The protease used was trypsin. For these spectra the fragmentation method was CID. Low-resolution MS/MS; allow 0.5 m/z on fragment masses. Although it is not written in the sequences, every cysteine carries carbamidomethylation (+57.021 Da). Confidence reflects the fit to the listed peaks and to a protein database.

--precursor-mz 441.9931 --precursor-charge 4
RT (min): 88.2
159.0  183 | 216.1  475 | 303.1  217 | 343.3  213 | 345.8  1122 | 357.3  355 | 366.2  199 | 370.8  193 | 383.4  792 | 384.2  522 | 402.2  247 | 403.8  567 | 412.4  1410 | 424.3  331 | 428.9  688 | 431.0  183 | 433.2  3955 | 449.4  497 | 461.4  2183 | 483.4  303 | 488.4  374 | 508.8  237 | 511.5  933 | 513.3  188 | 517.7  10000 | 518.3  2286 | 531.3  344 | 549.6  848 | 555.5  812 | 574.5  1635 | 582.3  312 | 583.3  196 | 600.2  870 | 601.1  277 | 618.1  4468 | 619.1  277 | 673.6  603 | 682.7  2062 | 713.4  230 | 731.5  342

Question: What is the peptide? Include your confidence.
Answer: TNSVESLLDDKFIRK
Reliability: firm

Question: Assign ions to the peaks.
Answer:
b2	216.1
y8+++	345.8
b7-H2O++	357.3
b4	402.2
y6++	403.8
y10+++	412.4
y7++	461.4
y13-H2O+++	511.5
y8++ or y13+++	517.7
b5	531.3
y14-H2O+++	549.6
y14+++	555.5
y9++	574.5
b6-H2O	600.2
b6-H2O 13C	601.1
y10++	618.1
y11++	682.7
b7-H2O	713.4
b7	731.5

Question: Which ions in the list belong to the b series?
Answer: b2, b4, b5 and b7.

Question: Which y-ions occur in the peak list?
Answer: y6, y7, y8, y9, y10, y11 and y14.

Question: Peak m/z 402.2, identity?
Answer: Peak m/z 402.2 -> b4: the first 4 residues (TNSV), charge 1+.

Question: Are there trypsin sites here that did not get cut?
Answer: Number missed: 2, directly after K11 and R14.